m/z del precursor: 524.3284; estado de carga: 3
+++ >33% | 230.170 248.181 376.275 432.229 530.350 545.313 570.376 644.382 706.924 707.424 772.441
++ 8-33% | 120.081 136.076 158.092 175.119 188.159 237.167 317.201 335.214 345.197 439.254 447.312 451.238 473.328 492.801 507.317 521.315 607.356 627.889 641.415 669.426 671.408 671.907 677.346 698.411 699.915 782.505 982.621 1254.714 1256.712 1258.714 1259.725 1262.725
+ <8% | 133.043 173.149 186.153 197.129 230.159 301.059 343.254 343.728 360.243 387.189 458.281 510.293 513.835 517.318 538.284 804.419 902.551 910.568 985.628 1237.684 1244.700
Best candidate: [+229.1629]-SDIVQLRGPK[+229.1629], 0.99
Bonds covered: 9 of 9
Neutral mass: 1569.963 Da
Order not shown by the fragments: none
Assigned peaks:
230.170 → cleaved tag
237.167 → y2++
317.201 → b1+
335.214 → y4-NH3++
343.728 → y4++
376.275 → y1+
432.229 → b2+
473.328 → y2+
513.835 → y7++
517.318 → a3+
521.315 → b7++
530.350 → y3+
545.313 → b3+
570.376 → y8++
627.889 → y9++
644.382 → b4+
669.426 → y4-NH3+
772.441 → b5+
782.505 → y5-NH3+
910.568 → y6-NH3+

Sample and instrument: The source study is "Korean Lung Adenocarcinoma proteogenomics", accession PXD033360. Biological source: Homo sapiens. Cleavage enzyme: trypsin. MS instrument: Q Exactive | fragmentation: HCD.